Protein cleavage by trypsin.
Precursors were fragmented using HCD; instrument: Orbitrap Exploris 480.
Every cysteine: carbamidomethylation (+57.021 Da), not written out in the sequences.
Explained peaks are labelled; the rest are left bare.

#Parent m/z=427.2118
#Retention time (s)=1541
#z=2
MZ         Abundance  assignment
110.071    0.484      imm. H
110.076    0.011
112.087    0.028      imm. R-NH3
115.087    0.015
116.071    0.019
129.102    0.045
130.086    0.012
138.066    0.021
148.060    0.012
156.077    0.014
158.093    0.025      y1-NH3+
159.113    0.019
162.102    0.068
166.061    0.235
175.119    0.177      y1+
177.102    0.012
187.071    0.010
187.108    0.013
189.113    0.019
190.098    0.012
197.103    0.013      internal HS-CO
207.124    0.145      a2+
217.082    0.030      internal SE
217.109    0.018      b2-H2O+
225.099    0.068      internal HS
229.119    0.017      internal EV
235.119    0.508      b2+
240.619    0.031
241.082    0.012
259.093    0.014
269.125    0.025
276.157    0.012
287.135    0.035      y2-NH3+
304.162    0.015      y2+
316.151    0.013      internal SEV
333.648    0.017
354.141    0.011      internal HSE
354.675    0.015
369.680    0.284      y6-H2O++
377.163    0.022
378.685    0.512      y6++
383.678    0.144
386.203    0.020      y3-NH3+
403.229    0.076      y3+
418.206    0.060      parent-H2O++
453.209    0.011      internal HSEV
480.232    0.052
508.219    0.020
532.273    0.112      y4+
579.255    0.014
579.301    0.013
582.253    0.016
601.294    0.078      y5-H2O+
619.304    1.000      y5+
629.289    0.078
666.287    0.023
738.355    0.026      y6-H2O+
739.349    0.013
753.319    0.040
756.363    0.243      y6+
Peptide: PHSEVER - 0.99
Molecular formula: C35H56N12O13 | Calculated mass: 852.4090 Da | Mass error: +0.1 ppm | Share of listed intensity explained: 79% | Cleavages seen: 6 of 6 | Precursor neutral mass: 852.409 Da | Stretches of unproven order: none